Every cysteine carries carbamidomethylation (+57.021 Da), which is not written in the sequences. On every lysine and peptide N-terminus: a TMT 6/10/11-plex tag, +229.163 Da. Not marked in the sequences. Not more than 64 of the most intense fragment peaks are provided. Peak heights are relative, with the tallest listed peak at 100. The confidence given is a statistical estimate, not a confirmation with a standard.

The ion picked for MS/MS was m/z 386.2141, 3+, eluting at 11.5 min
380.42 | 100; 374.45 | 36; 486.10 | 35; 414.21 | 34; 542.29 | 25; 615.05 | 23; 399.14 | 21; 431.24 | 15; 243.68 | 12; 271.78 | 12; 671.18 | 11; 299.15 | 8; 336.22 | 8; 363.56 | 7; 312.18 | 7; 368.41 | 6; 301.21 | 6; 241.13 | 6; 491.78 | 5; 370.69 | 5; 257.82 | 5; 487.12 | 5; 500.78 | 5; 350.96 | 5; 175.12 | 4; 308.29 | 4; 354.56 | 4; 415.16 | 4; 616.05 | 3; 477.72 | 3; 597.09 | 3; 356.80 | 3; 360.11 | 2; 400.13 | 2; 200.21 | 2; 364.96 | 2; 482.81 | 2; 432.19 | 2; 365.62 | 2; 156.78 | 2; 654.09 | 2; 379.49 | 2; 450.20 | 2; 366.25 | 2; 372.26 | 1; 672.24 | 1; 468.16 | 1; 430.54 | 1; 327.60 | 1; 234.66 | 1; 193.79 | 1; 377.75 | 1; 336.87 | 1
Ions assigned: 175.12 y(1) | 312.18 y(2) | 399.14 y(3) | 486.10 y(4) | 243.68 y(4)(2+) | 615.05 y(5) | 308.29 y(5)(2+) | 301.21 b(1) | 414.21 b(2) | 542.29 b(3) | 271.78 b(3)(2+) | 671.18 b(4) | 336.22 b(4)(2+) | 491.78 b(7)(2+) | 380.42 parent-18(3+) | 400.13 y(3) M+1 | 415.16 b(2) M+1 | 487.12 y(4) M+1 | 616.05 y(5) M+1 | 672.24 b(4) M+1
Top candidate: ALQESSHR
Probability: 99%
Source protein: Synaptic vesicle 2-related protein (Svop, Q8BFT9)
Residues: 516-523
Taxon: Mus musculus

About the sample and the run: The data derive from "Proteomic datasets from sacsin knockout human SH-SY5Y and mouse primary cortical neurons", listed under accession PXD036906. The sample comes from Mus musculus. Proteolysis: trypsin. MS/MS fragmentation: CID. The fragment scans are low resolution (about ±0.5 m/z).